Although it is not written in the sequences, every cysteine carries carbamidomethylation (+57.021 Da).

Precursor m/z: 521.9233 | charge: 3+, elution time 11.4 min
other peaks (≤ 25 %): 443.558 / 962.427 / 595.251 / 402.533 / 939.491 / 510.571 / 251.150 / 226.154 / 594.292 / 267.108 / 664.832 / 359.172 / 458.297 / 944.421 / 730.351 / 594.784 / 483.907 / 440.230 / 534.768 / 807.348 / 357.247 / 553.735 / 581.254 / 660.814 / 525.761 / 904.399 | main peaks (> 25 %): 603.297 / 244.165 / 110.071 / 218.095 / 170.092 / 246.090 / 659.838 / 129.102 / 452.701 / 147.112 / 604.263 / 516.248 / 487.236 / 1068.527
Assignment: NMIHETNEHTLPK [99%]
Modified residues: none; Elemental formula: C66H106N20O22S; Precursor mass error: -2.0 ppm; Explained intensity: 75%; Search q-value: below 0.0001; Protein match: Biogenesis of lysosome-related organelles complex 1 subunit 5 (BLOC1S5, Q8TDH9); Position in protein: 81-93; Order taken from the database: T6-H9
Interpreted peaks: y1 147.112, y2 244.165, y3 357.247, y4 458.297, y8 939.491, y9 1068.527, y9++ 534.768, y10++ 603.297, y10+++ 402.533, y11++ 659.838, y11+++ 440.230, y12+++ 483.907, b2 246.090, b3 359.172, b9++ 553.735, b10++ 604.263, y1-H2O 129.102, y2-H2O 226.154, y9-H2O++ 525.761, y10-H2O++ 594.292, y10-NH3++ 594.784, b10-H2O++ 595.251, a2 218.095, parent-NH3+++ 516.248, internal IH 251.150, internal HE 267.108, imm H 110.071

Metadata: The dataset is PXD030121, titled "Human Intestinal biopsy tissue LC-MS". The sample was prepared from Homo sapiens. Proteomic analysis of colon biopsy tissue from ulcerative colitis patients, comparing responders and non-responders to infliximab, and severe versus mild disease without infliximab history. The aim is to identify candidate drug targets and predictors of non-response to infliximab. The sample: material: colon biopsy tissue; clinical group: severe ulcerative colitis; treatment: none (no infliximab history). The enzyme used for digestion was trypsin. Run on Orbitrap Exploris 480, fragmented with HCD.